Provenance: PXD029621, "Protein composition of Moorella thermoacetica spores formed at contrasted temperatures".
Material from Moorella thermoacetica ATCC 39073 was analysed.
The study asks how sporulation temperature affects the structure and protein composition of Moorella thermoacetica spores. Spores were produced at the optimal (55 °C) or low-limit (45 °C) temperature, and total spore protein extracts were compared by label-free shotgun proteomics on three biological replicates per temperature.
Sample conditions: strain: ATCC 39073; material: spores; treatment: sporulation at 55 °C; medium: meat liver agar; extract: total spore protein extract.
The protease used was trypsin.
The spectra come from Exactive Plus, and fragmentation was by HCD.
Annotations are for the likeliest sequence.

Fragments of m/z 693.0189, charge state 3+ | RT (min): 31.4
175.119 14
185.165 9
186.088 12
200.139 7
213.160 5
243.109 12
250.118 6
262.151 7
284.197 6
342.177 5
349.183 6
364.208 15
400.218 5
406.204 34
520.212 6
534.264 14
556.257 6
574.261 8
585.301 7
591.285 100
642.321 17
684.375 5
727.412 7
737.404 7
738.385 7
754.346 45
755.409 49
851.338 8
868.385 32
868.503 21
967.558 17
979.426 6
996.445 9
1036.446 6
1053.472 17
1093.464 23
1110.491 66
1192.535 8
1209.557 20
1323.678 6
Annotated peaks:
  175.119 y1+ +R
  262.151 y2+ +S
  349.183 y3+ +S
  406.204 y4+ +G
  534.264 y5+ +Q
  591.285 y6+ +G
  754.346 y7+ +Y
  868.385 y8+ +N
  996.445 y9+ +Q
  1053.472 y10+ +G
  1110.491 y11+ +G
  1209.557 y12+ +V
  200.139 b2+ +AK
  400.218 b4+ +EA
  585.301 b6+ +GQ
  642.321 b7+ +G
  755.409 b8+ +I
  967.558 b10+ +IV
  574.261 y6-NH3+
  979.426 y9-NH3+
  1036.446 y10-NH3+
  1093.464 y11-NH3+
  1192.535 y12-NH3+
  738.385 b8-NH3+
  727.412 a8+
  185.165 internal-IV-CO
  186.088 internal-GQ
  213.160 internal-IV
  243.109 internal-QN
  284.197 internal-GII
  342.177 internal-VGGQ
Putative IDs:
#1 AKEAGQGIIVGGQNYGQGSSR (0.99)
Calculated mass: 2076.0348 Da | Cleavages seen: 17 of 20 | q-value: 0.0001